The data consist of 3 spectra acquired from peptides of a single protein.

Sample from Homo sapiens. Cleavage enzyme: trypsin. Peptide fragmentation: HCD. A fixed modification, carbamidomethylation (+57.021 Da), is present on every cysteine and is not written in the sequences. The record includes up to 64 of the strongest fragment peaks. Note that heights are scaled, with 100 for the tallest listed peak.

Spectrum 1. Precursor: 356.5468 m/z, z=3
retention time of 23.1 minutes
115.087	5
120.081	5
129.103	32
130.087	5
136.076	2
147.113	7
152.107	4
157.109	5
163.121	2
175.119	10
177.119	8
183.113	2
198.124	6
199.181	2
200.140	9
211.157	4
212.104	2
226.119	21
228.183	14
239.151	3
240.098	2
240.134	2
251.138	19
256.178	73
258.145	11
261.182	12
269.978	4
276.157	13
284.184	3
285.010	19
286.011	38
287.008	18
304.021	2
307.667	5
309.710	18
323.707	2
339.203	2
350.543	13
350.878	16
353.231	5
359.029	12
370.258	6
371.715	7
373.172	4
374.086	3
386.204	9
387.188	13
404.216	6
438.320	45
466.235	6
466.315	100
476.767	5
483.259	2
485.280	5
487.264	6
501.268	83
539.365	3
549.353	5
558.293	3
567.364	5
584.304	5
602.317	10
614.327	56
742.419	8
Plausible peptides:
* RVPLTPQEK	0.99
Annotation:
115.087	5 (unknown)
120.081	5 (b2-NH3²⁺)
129.103	32 (y1-H2O)
130.087	5 (y1-NH3)
136.076	2 (unknown)
147.113	7 (y1)
152.107	4 (unknown)
157.109	5 (unknown)
163.121	2 (unknown)
175.119	10 (unknown)
177.119	8 (b3²⁺)
183.113	2 (unknown)
198.124	6 (int. PQ-CO)
199.181	2 (unknown)
200.140	9 (unknown)
211.157	4 (unknown)
212.104	2 (unknown)
226.119	21 (int. PQ)
228.183	14 (a2)
239.151	3 (b2-NH3)
240.098	2 (unknown)
240.134	2 (unknown)
251.138	19 (y4²⁺)
256.178	73 (b2)
258.145	11 (y2-H2O)
261.182	12 (unknown)
269.978	4 (unknown)
276.157	13 (y2)
284.184	3 (b5²⁺)
285.010	19 (unknown)
286.011	38 (unknown)
287.008	18 (unknown)
304.021	2 (unknown)
307.667	5 (unknown)
309.710	18 (unknown)
323.707	2 (b6-H2O²⁺)
339.203	2 (unknown)
350.543	13 (p-H2O³⁺)
350.878	16 (p-H2O³⁺ iso1)
353.231	5 (b3)
359.029	12 (unknown)
370.258	6 (unknown)
371.715	7 (unknown)
373.172	4 (unknown)
374.086	3 (unknown)
386.204	9 (y3-H2O)
387.188	13 (y3-NH3)
404.216	6 (y3)
438.320	45 (a4)
466.235	6 (unknown)
466.315	100 (b4)
476.767	5 (unknown)
483.259	2 (y4-H2O)
485.280	5 (unknown)
487.264	6 (unknown)
501.268	83 (y4)
539.365	3 (a5)
549.353	5 (b5-H2O)
558.293	3 (unknown)
567.364	5 (b5)
584.304	5 (y5-H2O)
602.317	10 (y5)
614.327	56 (unknown)
742.419	8 (unknown)

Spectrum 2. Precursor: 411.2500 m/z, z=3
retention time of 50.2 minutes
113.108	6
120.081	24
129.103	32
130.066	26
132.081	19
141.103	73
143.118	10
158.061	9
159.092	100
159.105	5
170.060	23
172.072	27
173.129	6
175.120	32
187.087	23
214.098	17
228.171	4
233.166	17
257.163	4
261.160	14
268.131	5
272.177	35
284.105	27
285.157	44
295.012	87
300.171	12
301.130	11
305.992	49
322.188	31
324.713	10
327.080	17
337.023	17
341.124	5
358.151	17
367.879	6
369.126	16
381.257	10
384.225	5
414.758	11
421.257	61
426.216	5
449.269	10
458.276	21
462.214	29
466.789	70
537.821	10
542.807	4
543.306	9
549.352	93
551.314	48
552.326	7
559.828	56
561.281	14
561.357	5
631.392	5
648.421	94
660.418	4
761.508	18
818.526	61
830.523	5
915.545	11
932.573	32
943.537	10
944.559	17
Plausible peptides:
* LWNGLVKVFR	0.99
Annotation:
113.108	6 (unknown)
120.081	24 (imm F)
129.103	32 (unknown)
130.066	26 (unknown)
132.081	19 (unknown)
141.103	73 (unknown)
143.118	10 (unknown)
158.061	9 (unknown)
159.092	100 (imm W)
159.105	5 (unknown)
170.060	23 (unknown)
172.072	27 (int. NG)
173.129	6 (unknown)
175.120	32 (y1)
187.087	23 (unknown)
214.098	17 (unknown)
228.171	4 (int. VK)
233.166	17 (unknown)
257.163	4 (unknown)
261.160	14 (unknown)
268.131	5 (unknown)
272.177	35 (a2)
284.105	27 (unknown)
285.157	44 (int. NGL)
295.012	87 (unknown)
300.171	12 (b2)
301.130	11 (int. WN)
305.992	49 (unknown)
322.188	31 (y2)
324.713	10 (y5²⁺)
327.080	17 (unknown)
337.023	17 (unknown)
341.124	5 (unknown)
358.151	17 (int. WNG)
367.879	6 (unknown)
369.126	16 (unknown)
381.257	10 (y6²⁺)
384.225	5 (int. NGLV)
414.758	11 (unknown)
421.257	61 (y3)
426.216	5 (unknown)
449.269	10 (unknown)
458.276	21 (y8-NH3²⁺)
462.214	29 (unknown)
466.789	70 (y8²⁺)
537.821	10 (unknown)
542.807	4 (unknown)
543.306	9 (unknown)
549.352	93 (y4)
551.314	48 (y9-NH3²⁺)
552.326	7 (unknown)
559.828	56 (y9²⁺)
561.281	14 (unknown)
561.357	5 (unknown)
631.392	5 (y5-NH3)
648.421	94 (y5)
660.418	4 (unknown)
761.508	18 (y6)
818.526	61 (y7)
830.523	5 (unknown)
915.545	11 (y8-NH3)
932.573	32 (y8)
943.537	10 (unknown)
944.559	17 (unknown)

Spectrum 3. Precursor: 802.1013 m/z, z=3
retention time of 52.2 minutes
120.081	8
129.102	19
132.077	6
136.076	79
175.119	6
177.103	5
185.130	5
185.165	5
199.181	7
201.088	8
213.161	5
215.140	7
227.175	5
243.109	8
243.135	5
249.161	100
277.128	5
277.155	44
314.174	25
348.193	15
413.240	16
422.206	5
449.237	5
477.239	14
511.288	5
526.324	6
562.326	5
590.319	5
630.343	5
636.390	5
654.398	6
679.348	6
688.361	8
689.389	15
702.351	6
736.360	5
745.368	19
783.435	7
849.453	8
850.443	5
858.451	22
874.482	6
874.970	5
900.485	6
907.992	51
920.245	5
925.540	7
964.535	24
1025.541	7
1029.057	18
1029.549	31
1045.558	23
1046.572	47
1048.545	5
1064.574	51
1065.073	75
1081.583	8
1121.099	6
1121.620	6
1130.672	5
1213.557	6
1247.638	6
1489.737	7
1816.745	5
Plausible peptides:
* YLAEIVLIDDFSNKEHLKEK	0.99
Annotation:
120.081	8 (imm F)
129.102	19 (y1-H2O)
132.077	6 (unknown)
136.076	79 (imm Y)
175.119	6 (unknown)
177.103	5 (unknown)
185.130	5 (int. LA)
185.165	5 (int. IV-CO)
199.181	7 (int. LI-CO)
201.088	8 (int. AE)
213.161	5 (int. IV)
215.140	7 (int. EI-CO)
227.175	5 (int. LI)
243.109	8 (unknown)
243.135	5 (int. EI)
249.161	100 (a2)
277.128	5 (unknown)
277.155	44 (b2)
314.174	25 (int. LAE)
348.193	15 (b3)
413.240	16 (int. AEIV)
422.206	5 (unknown)
449.237	5 (unknown)
477.239	14 (b4)
511.288	5 (unknown)
526.324	6 (unknown)
562.326	5 (a5)
590.319	5 (b5)
630.343	5 (y10²⁺)
636.390	5 (y5-H2O)
654.398	6 (y5)
679.348	6 (y11-NH3²⁺)
688.361	8 (unknown)
689.389	15 (b6)
702.351	6 (unknown)
736.360	5 (y12-H2O²⁺)
745.368	19 (y12²⁺)
783.435	7 (y6)
849.453	8 (y14-H2O²⁺)
850.443	5 (unknown)
858.451	22 (y14²⁺)
874.482	6 (unknown)
874.970	5 (unknown)
900.485	6 (unknown)
907.992	51 (y15²⁺)
920.245	5 (unknown)
925.540	7 (unknown)
964.535	24 (y16²⁺)
1025.541	7 (unknown)
1029.057	18 (y17²⁺)
1029.549	31 (unknown)
1045.558	23 (unknown)
1046.572	47 (unknown)
1048.545	5 (unknown)
1064.574	51 (y18²⁺)
1065.073	75 (b18²⁺)
1081.583	8 (unknown)
1121.099	6 (y19²⁺)
1121.620	6 (unknown)
1130.672	5 (unknown)
1213.557	6 (unknown)
1247.638	6 (unknown)
1489.737	7 (y12)
1816.745	5 (unknown)

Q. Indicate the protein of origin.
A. N-acetylgalactosaminyltransferase 7 (GALNT7, Q86SF2).

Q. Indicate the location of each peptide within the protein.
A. YLAEIVLIDDFSNKEHLKEK (238-257), LWNGLVKVFR (264-273), RVPLTPQEK (364-372).

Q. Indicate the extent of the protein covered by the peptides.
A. Coverage: 39 of 657 residues, 6%.